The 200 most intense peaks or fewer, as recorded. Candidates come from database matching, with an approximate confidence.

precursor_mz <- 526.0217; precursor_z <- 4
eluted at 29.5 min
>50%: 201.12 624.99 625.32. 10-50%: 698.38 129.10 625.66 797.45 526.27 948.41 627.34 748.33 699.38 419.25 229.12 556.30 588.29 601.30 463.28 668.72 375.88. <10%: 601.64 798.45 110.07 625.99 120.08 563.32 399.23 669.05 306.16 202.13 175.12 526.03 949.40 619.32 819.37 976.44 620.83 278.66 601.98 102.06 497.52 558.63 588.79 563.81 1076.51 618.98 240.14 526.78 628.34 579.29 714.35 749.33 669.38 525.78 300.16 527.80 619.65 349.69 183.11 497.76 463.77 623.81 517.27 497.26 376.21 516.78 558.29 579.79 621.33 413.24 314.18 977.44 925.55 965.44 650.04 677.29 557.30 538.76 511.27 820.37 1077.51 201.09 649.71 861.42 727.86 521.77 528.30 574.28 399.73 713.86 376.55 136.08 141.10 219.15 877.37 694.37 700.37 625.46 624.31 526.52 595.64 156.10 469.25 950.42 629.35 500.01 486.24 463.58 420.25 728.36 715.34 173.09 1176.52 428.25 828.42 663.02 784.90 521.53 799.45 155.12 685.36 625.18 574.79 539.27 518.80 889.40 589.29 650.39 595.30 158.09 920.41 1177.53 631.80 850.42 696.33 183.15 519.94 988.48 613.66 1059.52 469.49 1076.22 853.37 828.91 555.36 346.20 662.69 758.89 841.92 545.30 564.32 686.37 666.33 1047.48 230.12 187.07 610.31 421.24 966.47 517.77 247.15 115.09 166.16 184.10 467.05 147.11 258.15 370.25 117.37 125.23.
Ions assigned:
a2: 201.12
y16(3+): 624.99
y16(3+)+i: 625.32
y6: 698.38
y16(3+)+2i: 625.66
y7: 797.45
y5: 627.34
y6+i: 699.38
y3: 419.25
b2: 229.12
y4: 556.30
y15(3+): 601.30
y8(2+): 463.28
y10(3+): 375.88
y15(3+)+i: 601.64
y7+i: 798.45
imm H: 110.07
y16(3+)+3i: 625.99
imm F: 120.08
y10(2+): 563.32
y7(2+): 399.23
y2: 306.16
a2+i: 202.13
y1: 175.12
b8: 976.44
y11(2+): 620.83
y4(2+): 278.66
y15(3+)+2i: 601.98
imm E: 102.06
y17(4+)+i: 497.52
y14(3+)+i: 558.63
int EK-18: 240.14
y5+i: 628.34
b6: 714.35
b3: 300.16
y9(2+): 527.80
y6(2+): 349.69
y17(4+)+2i: 497.76
y8(2+)+i: 463.77
y17(4+): 497.26
y10(3+)+i: 376.21
y14(3+): 558.29
y11(2+)+i: 621.33
y5(2+): 314.18
b8+i: 977.44
y8: 925.55
y4+i: 557.30
int AE: 201.09
b7: 861.42
p-17(4+): 521.77
y9(2+)+i: 528.30
y7(2+)+i: 399.73
y10(3+)+2i: 376.55
y12(2+): 694.37
y5+2i: 629.35
int AERE: 486.24
y3+i: 420.25
int AE-28: 173.09
b10: 1176.52
int AEKV: 428.25
y14-17(2+): 828.42
y7+2i: 799.45
y12-18(2+): 685.36
y4-17: 539.27
y9-18(2+): 518.80
y1-17: 158.09
b10+i: 1177.53
b6-18: 696.33
y13(2+): 758.89
b15(2+): 841.92
b9: 1047.48
b2+i: 230.12
int DA: 187.07
int EK: 258.15
int KVAA: 370.25
Proposed peptides:
1) DLAEREFDAEKVAAHIMR - confident
Elemental formula: C90H145N27O29S
Theoretical neutral mass: 2100.0422 Da
Precursor mass error: +7.4 ppm
Explained intensity: 66%
Organism: Nitratidesulfovibrio vulgaris
Neutral mass: 2100.058 Da

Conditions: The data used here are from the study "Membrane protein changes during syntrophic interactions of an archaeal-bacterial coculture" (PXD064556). The study covers Nitratidesulfovibrio vulgaris str. Hildenborough and Methanococcus maripaludis S2. Conditions of this sample: material: whole cells; medium: CCMA medium, anaerobic, 37 °C; time: stationary phase. Protease for the digest: trypsin. Note that the data were acquired on Orbitrap Exploris 480 with HCD fragmentation.